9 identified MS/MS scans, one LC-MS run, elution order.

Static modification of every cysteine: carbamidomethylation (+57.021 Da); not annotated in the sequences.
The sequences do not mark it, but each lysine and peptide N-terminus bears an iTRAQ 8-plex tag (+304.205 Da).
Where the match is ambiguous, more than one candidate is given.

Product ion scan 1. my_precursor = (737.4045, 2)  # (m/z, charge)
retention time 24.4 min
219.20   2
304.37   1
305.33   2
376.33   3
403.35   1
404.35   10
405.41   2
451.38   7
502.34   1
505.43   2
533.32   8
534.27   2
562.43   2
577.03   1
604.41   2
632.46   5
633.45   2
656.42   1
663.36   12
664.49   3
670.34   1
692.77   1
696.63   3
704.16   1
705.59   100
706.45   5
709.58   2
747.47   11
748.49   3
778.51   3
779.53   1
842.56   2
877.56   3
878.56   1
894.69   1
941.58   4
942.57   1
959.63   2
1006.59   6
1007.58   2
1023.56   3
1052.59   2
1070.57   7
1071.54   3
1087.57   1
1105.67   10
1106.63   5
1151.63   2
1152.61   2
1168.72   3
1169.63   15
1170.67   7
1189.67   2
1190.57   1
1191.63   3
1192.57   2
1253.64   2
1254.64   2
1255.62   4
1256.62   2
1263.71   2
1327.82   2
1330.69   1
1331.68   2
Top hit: VEVDM(+15.99)EK, confident, 99%
Molecular formula: C49[13C]14H108N14[15N]2O21S
Share of listed intensity explained: 24%
Assigned peaks: 451.38 is y1, 842.56 is y4, 941.58 is y5, 1070.57 is y6, 404.35 is b1, 533.32 is b2, 632.46 is b3, 747.47 is b4, 1023.56 is b6, 709.58 is y3-H2O, 376.33 is a1, 405.41 is b1 isotope, 534.27 is b2 isotope, 633.45 is b3 isotope, 748.49 is b4 isotope, 942.57 is y5 isotope, 1071.54 is y6 isotope

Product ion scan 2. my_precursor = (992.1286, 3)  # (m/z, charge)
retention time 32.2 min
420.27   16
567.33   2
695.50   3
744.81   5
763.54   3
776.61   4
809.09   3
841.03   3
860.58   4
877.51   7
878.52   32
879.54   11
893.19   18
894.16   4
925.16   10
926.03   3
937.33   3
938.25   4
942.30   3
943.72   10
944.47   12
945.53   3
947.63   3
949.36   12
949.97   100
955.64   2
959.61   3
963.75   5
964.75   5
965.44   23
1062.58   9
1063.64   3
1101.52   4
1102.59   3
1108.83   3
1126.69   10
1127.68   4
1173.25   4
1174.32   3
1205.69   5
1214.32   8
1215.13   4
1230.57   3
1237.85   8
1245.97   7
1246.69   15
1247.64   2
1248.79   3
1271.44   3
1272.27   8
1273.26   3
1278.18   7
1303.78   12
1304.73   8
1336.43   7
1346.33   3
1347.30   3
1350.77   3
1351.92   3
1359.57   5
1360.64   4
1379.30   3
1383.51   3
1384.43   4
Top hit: DFQYNEEEM(+15.99)RADKEEM(+15.99)NR, probable, 90%
Molecular formula: C109[13C]14H192N34[15N]2O45S2
Share of listed intensity explained: 18%
Assigned peaks: 1126.69 is y6, 1278.18 is y17++, 420.27 is b1, 567.33 is b2, 695.50 is b3, 1101.52 is b6, 1230.57 is b7, 1359.57 is b8, 925.16 is b12++, 1205.69 is b14++, 944.47 is a5, 1102.59 is b6 isotope, 1127.68 is y6 isotope, 1360.64 is b8 isotope

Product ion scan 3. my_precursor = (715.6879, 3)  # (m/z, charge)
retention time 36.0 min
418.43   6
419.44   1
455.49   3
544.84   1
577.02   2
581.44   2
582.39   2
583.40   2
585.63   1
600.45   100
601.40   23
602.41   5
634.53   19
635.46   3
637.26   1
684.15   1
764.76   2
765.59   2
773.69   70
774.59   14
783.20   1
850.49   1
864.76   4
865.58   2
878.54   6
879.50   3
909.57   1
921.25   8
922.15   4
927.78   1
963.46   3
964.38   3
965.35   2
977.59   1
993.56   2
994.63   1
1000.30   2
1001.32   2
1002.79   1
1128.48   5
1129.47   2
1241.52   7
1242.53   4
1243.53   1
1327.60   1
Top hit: LYGRDNEDYDPQTVR, probable, 90%
Molecular formula: C85[13C]7H141N26[15N]O32
Share of listed intensity explained: 74%
Assigned peaks: 600.45 is y5, 878.54 is y7, 993.56 is y8, 864.76 is y14++, 418.43 is b1, 455.49 is b5++, 634.53 is b8++, 773.69 is b10++, 582.39 is y5-H2O, 583.40 is y5-NH3, 419.44 is b1 isotope, 601.40 is y5 isotope, 879.50 is y7 isotope, 994.63 is y8 isotope

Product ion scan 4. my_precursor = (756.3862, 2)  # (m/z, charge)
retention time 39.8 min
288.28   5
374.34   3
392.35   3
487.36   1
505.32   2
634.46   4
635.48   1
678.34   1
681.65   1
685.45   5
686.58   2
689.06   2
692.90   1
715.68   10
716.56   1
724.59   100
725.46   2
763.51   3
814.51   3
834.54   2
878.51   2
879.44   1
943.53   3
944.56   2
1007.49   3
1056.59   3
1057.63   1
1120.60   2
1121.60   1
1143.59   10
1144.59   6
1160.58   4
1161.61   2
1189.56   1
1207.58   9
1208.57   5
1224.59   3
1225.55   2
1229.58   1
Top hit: SIEEAM(+15.99)NEIR, probable, 90%
Molecular formula: C55[13C]7H106N17[15N]O23S
Share of listed intensity explained: 20%
Assigned peaks: 288.28 is y2, 1007.49 is y8, 1120.60 is y9, 392.35 is b1, 634.46 is b3, 763.51 is b4, 834.54 is b5, 1224.59 is b8, 487.36 is b2-H2O, 1207.58 is b8-NH3, 635.48 is b3 isotope, 1121.60 is y9 isotope, 1208.57 is b8-NH3 isotope, 1225.55 is b8 isotope

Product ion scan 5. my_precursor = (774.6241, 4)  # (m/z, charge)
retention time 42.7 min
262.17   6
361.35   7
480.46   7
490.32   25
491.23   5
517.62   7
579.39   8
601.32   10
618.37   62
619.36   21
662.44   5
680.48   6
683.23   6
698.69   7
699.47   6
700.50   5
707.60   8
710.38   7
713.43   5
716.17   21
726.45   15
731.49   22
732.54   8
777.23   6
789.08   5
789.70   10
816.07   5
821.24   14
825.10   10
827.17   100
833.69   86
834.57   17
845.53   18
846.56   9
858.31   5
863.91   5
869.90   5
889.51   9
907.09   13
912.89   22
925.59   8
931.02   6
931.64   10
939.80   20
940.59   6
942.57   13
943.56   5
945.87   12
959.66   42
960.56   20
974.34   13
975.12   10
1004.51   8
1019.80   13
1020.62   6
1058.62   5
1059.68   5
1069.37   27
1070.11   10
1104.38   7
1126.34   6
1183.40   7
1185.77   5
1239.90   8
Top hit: CNFYDNKDPDCVNNLQEVSR, confident, 99%
Molecular formula: C116[13C]14H203N37[15N]2O44S2
Share of listed intensity explained: 58%
Assigned peaks: 262.17 is y2, 361.35 is y3, 490.32 is y4, 618.37 is y5, 731.49 is y6, 845.53 is y7, 959.66 is y8, 480.46 is y8++, 1058.62 is y9, 716.17 is y12++, 1104.38 is y16++, 1185.77 is y17++, 579.39 is b2, 726.45 is b3, 889.51 is b4, 1004.51 is b5, 833.69 is b8++, 939.80 is b10++, 1019.80 is b11++, 1069.37 is b12++, 1126.34 is b13++, 1239.90 is b15++, 713.43 is y6-H2O, 942.57 is y8-NH3, 491.23 is y4 isotope, 619.36 is y5 isotope, 732.54 is y6 isotope, 846.56 is y7 isotope, 943.56 is y8-NH3 isotope, 960.56 is y8 isotope

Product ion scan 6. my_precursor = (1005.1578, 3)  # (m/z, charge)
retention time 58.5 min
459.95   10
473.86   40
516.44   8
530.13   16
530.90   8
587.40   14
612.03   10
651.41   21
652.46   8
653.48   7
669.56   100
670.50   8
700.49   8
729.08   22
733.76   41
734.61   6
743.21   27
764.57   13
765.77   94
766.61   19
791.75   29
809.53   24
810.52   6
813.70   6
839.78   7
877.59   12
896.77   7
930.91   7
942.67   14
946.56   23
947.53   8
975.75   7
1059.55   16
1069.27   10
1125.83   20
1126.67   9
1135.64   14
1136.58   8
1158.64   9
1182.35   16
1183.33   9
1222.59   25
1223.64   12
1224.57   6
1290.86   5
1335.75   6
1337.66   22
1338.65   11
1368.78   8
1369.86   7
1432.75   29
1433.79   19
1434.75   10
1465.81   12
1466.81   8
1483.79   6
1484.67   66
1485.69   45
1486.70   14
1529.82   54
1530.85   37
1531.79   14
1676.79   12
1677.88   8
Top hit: NTCEHIYDFPPLSEELISEM(+15.99)IR, confident, 99%
Molecular formula: C125[13C]7H205N32[15N]O43S2
Share of listed intensity explained: 70%
Assigned peaks: 651.41 is y5, 764.57 is y6, 877.59 is y7, 1135.64 is y9, 1335.75 is y11, 1432.75 is y12, 1529.82 is y13, 765.77 is y13++, 1676.79 is y14, 809.53 is b4, 946.56 is b5, 473.86 is b5++, 1059.55 is b6, 1337.66 is b8, 669.56 is b8++, 1484.67 is b9, 743.21 is b9++, 839.78 is b11++, 1069.27 is b15++, 1125.83 is b16++, 1182.35 is b17++, 1158.64 is y19-H2O++, 930.91 is b13-H2O++, 612.03 is b7++ or y10++, 1222.59 is y10 or b7, 810.52 is b4 isotope, 947.53 is b5 isotope, 1136.58 is y9 isotope, 1338.65 is b8 isotope, 1433.79 is y12 isotope, 1485.69 is b9 isotope, 1530.85 is y13 isotope, 1677.88 is y14 isotope

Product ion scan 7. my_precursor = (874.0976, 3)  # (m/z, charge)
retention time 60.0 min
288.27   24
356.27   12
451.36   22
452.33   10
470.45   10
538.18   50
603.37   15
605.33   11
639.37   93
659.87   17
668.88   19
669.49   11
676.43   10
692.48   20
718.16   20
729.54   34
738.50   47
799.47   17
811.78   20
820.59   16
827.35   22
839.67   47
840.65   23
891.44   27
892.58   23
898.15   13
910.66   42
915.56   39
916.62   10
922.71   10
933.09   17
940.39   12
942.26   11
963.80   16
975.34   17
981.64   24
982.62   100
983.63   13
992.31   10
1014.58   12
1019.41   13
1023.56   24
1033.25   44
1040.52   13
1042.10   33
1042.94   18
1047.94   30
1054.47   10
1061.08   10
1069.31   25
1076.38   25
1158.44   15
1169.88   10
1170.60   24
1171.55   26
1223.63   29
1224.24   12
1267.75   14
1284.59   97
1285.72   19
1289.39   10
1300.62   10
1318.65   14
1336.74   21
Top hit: EGNSPSFFNPEEAATVTSYLR, confident, 99%
Molecular formula: C109[13C]7H174N29[15N]O39
Share of listed intensity explained: 60%
Assigned peaks: 288.27 is y2, 451.36 is y3, 538.18 is y4, 639.37 is y5, 738.50 is y6, 839.67 is y7, 910.66 is y8, 981.64 is y9, 1336.74 is y12, 668.88 is y12++, 799.47 is y14++, 605.33 is b3, 692.48 is b4, 1023.56 is b7, 1170.60 is b8, 1284.59 is b9, 820.59 is b12++, 891.44 is b14++, 942.26 is b15++, 1042.10 is b17++, 1223.63 is b20++, 933.09 is b15-H2O++, 982.62 is b16-H2O++, 1033.25 is b17-H2O++, 840.65 is y7 isotope, 1285.72 is b9 isotope

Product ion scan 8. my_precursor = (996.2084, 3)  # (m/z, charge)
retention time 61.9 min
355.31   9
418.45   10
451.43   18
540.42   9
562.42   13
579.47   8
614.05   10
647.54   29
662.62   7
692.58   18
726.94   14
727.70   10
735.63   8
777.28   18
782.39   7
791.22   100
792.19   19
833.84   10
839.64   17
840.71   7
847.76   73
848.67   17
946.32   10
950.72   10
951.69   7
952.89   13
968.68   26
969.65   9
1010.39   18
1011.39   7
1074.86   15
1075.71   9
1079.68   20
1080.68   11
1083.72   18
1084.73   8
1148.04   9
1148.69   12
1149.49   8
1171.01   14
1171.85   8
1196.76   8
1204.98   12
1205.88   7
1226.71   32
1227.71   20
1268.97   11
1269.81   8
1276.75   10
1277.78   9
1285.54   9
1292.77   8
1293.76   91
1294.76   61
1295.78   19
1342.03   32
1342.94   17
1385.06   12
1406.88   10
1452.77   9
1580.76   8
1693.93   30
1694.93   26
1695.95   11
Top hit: INDRFEFPEQLPLDEFLQK, confident, 99%
Molecular formula: C124[13C]14H212N32[15N]2O39
Share of listed intensity explained: 74%
Assigned peaks: 451.43 is y1, 579.47 is y2, 692.58 is y3, 839.64 is y4, 968.68 is y5, 1083.72 is y6, 1196.76 is y7, 1293.76 is y8, 1406.88 is y9, 1171.01 is y16++, 1285.54 is y18++, 418.45 is b1, 950.72 is b5, 1079.68 is b6, 540.42 is b6++, 1226.71 is b7, 614.05 is b7++, 662.62 is b8++, 1452.77 is b9, 726.94 is b9++, 1580.76 is b10, 791.22 is b10++, 1693.93 is b11, 847.76 is b11++, 952.89 is b13++, 1074.86 is b15++, 1148.04 is b16++, 1204.98 is b17++, 1268.97 is b18++, 562.42 is y2-NH3, 647.54 is b3 or y8++, 1010.39 is b14++ or y14-H2O++, 840.71 is y4 isotope, 969.65 is y5 isotope, 1080.68 is b6 isotope, 1084.73 is y6 isotope, 1227.71 is b7 isotope, 1294.76 is y8 isotope, 1694.93 is b11 isotope

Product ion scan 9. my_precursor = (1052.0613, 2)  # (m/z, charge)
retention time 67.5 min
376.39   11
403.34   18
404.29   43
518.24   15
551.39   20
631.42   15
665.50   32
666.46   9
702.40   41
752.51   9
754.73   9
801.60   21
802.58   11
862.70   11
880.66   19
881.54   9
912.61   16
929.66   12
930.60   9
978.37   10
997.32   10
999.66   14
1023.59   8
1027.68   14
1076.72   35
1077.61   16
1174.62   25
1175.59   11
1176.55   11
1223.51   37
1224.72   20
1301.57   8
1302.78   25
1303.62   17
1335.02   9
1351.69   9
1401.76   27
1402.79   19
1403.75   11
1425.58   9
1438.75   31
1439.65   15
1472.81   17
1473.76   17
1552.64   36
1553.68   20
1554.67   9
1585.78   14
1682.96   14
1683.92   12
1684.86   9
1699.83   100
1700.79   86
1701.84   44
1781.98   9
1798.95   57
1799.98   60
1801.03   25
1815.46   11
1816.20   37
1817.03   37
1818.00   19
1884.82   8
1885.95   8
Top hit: VFNSQFFQVAIDDLR, confident, 99%
Molecular formula: C90[13C]7H147N24[15N]O27
Share of listed intensity explained: 79%
Assigned peaks: 403.34 is y3, 518.24 is y4, 631.42 is y5, 702.40 is y6, 801.60 is y7, 929.66 is y8, 1076.72 is y9, 1223.51 is y10, 1351.69 is y11, 1438.75 is y12, 1552.64 is y13, 1699.83 is y14, 404.29 is b1, 551.39 is b2, 665.50 is b3, 752.51 is b4, 880.66 is b5, 1027.68 is b6, 1174.62 is b7, 1302.78 is b8, 1401.76 is b9, 1472.81 is b10, 1585.78 is b11, 1816.20 is b13, 1798.95 is b13-NH3, 376.39 is a1, 999.66 is a6, 1682.96 is b12-H2O or y14-NH3, 666.46 is b3 isotope, 802.58 is y7 isotope, 881.54 is b5 isotope, 930.60 is y8 isotope, 1077.61 is y9 isotope, 1175.59 is b7 isotope, 1303.62 is b8 isotope, 1402.79 is b9 isotope, 1439.65 is y12 isotope, 1473.76 is b10 isotope, 1553.68 is y13 isotope, 1700.79 is y14 isotope, 1799.98 is b13-NH3 isotope, 1817.03 is b13 isotope

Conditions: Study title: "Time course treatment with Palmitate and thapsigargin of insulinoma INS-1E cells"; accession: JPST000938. Material from Rattus rattus was analysed. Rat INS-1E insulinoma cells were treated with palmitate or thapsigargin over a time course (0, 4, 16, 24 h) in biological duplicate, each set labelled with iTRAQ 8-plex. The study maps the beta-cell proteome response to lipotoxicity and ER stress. Enzymatic digestion was performed using trypsin. Tandem mass spectra were obtained on LTQ Orbitrap Velos by means of CID fragmentation. Low-resolution MS/MS; allow 0.5 m/z on fragment masses.